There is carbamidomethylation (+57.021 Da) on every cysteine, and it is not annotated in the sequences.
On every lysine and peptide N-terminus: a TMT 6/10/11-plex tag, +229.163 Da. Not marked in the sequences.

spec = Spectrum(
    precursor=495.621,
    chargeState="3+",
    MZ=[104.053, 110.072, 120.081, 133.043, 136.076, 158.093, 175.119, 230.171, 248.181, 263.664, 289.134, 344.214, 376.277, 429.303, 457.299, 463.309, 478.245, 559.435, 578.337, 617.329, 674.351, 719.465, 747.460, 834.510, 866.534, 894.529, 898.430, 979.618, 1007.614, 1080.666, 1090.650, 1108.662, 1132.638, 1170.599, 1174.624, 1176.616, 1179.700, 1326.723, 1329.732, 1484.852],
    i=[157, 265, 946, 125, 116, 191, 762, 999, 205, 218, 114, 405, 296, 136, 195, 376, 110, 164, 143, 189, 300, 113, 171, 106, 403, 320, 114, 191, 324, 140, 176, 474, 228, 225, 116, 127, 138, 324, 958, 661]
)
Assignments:
| m/z | ion |
|---|---|
| 175.119 | y1 +R |
| 478.245 | y4 +TAM |
| 898.430 | y7 +CFL |
| 747.460 | b2 +KC |
| 894.529 | b3 +F |
| 1007.614 | b4 +L |
| 1108.662 | b5 +T |
| 1179.700 | b6 +A |
| 158.093 | y1-NH3 |
| 289.134 | y2-NH3 |
| 1090.650 | b5-H2O |
| 559.435 | a1 |
| 719.465 | a2 |
| 866.534 | a3 |
| 979.618 | a4 |
| 1080.666 | a5 |
| 1484.852 | precursor |
| 104.053 | M immonium |
| 120.081 | F immonium |
| 133.043 | C(cam) immonium |
| 230.171 | intact tag |
Interpretation: KCFLTAMR (confidence 99%)
Mods: only the fixed ones; Cleavages seen: 7 of 7; Protein match: E3 ubiquitin-protein ligase RNF138 (RNF138, Q8WVD3); Precursor neutral mass: 1483.841 Da; Order taken from the database: none

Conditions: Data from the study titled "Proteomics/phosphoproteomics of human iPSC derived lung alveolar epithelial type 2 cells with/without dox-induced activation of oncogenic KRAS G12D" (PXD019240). The sample was prepared from Homo sapiens. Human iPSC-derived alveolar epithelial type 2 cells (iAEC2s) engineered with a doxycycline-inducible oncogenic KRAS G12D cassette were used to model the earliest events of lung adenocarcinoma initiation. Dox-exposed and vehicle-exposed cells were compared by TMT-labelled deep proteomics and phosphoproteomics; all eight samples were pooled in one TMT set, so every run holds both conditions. Recorded for this sample: strain: iPSC line with NKX2-1 GFP and SFTPC tdTomato reporters; material: iPSC-derived alveolar epithelial type 2 cells; genotype: doxycycline-inducible KRAS G12D in AAVS1; extract: whole proteome; tmt mix: doxycycline vs vehicle. Digestion was done with trypsin. Spectrometer: Q Exactive HF-X. Fragment peaks have been charge-reduced to 1+ wherever their charge could be determined.